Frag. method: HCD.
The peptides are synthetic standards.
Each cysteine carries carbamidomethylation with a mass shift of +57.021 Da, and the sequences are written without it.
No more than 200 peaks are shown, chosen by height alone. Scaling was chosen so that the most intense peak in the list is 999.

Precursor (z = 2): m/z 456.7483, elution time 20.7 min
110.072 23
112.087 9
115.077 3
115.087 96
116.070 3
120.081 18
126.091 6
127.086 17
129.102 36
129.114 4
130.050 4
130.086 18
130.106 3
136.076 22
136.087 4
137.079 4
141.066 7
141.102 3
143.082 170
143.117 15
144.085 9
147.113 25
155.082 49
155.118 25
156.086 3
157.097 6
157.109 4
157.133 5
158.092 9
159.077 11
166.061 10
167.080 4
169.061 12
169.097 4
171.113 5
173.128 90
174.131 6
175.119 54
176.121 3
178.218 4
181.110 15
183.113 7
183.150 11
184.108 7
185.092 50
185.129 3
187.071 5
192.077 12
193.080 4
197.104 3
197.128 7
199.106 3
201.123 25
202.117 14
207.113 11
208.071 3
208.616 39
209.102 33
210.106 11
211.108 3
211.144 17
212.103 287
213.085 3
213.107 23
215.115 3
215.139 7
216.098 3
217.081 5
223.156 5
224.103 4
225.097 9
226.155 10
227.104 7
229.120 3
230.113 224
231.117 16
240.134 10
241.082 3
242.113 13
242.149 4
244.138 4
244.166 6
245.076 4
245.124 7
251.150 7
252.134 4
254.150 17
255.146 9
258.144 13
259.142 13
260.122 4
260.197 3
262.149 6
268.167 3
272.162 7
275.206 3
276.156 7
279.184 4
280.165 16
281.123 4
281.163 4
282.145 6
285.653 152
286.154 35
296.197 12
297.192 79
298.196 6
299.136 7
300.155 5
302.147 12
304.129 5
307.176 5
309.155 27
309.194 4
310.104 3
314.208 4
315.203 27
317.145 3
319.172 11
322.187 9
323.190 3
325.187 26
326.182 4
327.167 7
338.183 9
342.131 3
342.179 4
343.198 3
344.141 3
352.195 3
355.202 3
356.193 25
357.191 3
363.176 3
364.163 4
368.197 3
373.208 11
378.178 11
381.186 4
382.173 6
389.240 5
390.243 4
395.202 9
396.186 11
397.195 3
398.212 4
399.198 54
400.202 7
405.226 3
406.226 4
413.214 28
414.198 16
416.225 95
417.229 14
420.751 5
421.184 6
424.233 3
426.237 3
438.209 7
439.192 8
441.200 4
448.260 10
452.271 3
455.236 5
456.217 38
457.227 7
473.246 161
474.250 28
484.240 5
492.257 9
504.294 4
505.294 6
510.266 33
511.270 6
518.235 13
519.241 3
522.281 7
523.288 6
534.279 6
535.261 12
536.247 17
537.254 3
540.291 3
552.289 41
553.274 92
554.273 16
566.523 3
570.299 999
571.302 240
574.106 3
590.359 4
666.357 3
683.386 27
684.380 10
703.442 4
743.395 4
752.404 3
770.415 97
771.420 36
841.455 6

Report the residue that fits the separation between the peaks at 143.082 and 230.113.
The gap amounts to 87.031; the matching residue is serine (S) at residue mass 87.032.

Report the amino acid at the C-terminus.
R = arginine.

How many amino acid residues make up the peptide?
Residue count: 10.

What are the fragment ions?
  570.30 y6
  212.10 b3-H2O
  571.30 y6 13C
  230.11 b3
  143.08 b2
  473.25 y5
  285.65 y6²⁺
  770.42 y8
  115.09 a2
  416.23 y4
  553.27 y6-NH3
  173.13 internal SL-CO
  399.20 y4-NH3
  175.12 y1
  155.08 internal PG
  552.29 y6-H2O
  771.42 y8 13C
  286.15 y6²⁺ 13C
  474.25 y5 13C
  315.20 a4
  309.16 internal PGPG
  683.39 y7
  325.19 b4-H2O
  201.12 internal SL
  213.11 b3-H2O 13C
  254.15 internal ASL-H2O
  127.09 internal PG-CO
  211.14 internal LP
  231.12 b3 13C
  554.27 y6-NH3 13C
  417.23 y4 13C
  202.12 a3
  242.11 internal PGS
  302.15 y3-NH3
  396.19 internal PGPGS
  319.17 y3
  183.15 internal LP-CO
  159.08 internal AS
  112.09 R-NH3 immonium
  158.09 y1-NH3
  144.09 b2 13C
  299.14 internal GPGS
  272.16 internal ASL
  245.12 y2-NH3
  183.11 internal SL-H2O
  141.07 internal AS-H2O
  400.20 y4-NH3 13C
  174.13 internal SL-CO 13C
  841.46 y9
  262.15 y2
  129.11 R immonium
  252.13 internal PGP
  244.14 y2-H2O
  398.21 y4-H2O
  224.10 internal PGS-H2O
  157.11 y1-H2O
  343.20 b4
  268.17 internal LPG
  156.09 internal PG 13C
  176.12 y1 13C
  752.40 y8-H2O
  666.36 y7-NH3

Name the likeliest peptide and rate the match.
  AASLPGPGSR | almost certain, 99%

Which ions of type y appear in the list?
y1, y2, y3, y4, y5, y6, y7, y8 and y9.

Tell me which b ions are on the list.
b2, b3 and b4.